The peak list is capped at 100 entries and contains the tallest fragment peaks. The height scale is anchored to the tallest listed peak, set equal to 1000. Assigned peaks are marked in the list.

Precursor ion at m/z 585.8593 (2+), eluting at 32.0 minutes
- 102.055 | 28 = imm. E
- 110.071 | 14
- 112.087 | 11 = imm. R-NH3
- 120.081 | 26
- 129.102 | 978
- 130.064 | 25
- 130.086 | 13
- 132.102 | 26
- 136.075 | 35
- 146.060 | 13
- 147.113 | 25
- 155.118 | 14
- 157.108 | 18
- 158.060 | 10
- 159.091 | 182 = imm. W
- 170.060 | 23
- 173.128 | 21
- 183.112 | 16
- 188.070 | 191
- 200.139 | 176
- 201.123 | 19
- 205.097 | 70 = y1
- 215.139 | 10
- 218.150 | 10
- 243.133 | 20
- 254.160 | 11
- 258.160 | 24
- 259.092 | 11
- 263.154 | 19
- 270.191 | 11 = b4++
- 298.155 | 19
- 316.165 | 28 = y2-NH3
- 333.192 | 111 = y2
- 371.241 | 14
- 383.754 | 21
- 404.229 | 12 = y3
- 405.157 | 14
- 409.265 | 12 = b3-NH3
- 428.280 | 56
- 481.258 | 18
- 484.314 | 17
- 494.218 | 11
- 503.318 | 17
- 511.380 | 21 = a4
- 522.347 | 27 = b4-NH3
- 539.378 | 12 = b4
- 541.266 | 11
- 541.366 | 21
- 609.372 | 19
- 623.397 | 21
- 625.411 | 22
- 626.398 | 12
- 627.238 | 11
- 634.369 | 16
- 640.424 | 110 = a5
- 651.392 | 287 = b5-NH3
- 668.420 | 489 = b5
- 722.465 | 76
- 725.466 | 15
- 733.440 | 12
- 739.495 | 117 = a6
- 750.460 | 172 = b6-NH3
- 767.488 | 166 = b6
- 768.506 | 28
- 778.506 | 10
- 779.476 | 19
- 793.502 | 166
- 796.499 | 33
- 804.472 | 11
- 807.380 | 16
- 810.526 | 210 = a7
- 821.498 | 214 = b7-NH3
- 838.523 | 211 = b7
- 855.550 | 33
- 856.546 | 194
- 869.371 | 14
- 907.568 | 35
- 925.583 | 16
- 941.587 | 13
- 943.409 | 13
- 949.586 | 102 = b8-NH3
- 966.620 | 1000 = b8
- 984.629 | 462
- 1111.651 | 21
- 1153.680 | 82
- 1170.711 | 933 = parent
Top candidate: RRLIEVAKW
Confidence: confident
Modified residues: none
Matched intensity: 58%
Backbone bonds with an ion: 5 of 8
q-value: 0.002
From protein: Putative 2C-like protein phosphatase (PA4673.14, C6JW52)
Residues: 242-250
Protein's organism: Pseudomonas aeruginosa

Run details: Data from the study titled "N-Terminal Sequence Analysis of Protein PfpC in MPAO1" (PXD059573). The sample under study is from Pseudomonas aeruginosa PAO1. A Coomassie-stained gel band of the protein PfpC from Pseudomonas aeruginosa MPAO1 was digested in-gel and analysed by LC-MS/MS. The aim was to map its N-terminal sequence and detect its degradation. Sample conditions: strain: MPAO1; extract: in-gel protease digest. Digestion enzyme: chymotrypsin. Analysis was carried out on Q Exactive HF.